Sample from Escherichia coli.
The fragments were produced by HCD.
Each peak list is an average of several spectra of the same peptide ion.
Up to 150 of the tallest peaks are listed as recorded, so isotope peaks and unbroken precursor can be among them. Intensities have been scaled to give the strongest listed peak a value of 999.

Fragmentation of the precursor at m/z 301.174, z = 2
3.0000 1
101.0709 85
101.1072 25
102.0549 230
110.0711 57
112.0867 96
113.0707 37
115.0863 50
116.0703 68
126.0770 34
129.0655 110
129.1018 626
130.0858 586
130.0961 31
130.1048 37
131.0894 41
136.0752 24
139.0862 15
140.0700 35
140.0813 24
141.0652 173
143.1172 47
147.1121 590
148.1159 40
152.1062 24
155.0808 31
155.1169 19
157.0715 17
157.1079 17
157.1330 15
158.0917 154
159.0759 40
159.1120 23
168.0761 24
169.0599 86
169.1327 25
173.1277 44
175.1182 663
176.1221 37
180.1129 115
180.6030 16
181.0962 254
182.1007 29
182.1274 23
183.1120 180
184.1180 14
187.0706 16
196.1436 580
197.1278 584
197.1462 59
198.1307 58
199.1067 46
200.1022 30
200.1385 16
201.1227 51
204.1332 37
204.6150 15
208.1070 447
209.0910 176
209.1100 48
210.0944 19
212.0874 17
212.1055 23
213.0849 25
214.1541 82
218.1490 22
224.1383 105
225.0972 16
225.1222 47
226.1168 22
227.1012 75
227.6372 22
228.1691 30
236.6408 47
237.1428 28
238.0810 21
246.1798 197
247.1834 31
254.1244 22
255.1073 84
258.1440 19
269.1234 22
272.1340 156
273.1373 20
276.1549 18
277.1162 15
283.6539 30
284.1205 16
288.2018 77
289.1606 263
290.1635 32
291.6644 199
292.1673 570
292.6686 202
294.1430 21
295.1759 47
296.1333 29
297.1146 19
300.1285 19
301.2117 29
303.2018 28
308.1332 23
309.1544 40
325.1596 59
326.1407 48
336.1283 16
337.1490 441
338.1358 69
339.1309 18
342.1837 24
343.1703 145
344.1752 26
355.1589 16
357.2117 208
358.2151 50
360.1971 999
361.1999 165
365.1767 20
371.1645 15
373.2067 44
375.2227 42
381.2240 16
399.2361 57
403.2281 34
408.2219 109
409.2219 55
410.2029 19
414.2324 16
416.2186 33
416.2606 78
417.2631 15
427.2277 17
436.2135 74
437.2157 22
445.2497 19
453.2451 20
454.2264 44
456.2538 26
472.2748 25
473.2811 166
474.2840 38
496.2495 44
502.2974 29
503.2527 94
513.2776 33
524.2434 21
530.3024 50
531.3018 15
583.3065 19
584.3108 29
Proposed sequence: AGGAGLR (0.99)
PTMs: none; Monoisotopic mass: 600.3344 Da; Source protein: Fumarate reductase flavoprotein subunit (frdA, P00363); Position in protein: 13-19; Protein's organism: Escherichia coli
Interpreted peaks:
mz,ion
101.0709,a2
112.0867,immonium R-17
129.0655,b2
157.1079,y1-18
158.0917,a3
168.0761,b3-18
175.1182,y1
176.1221,y1 iso1
288.2018,y2
292.1673,prec-18^2
292.6686,prec-18^2 iso1
296.1333,b5-18
399.2361,y4-17
416.2606,y4
417.2631,y4 iso1
427.2277,b6
456.2538,y5-17
473.2811,y5
474.2840,y5 iso1
513.2776,y6-17
530.3024,y6
531.3018,y6 iso1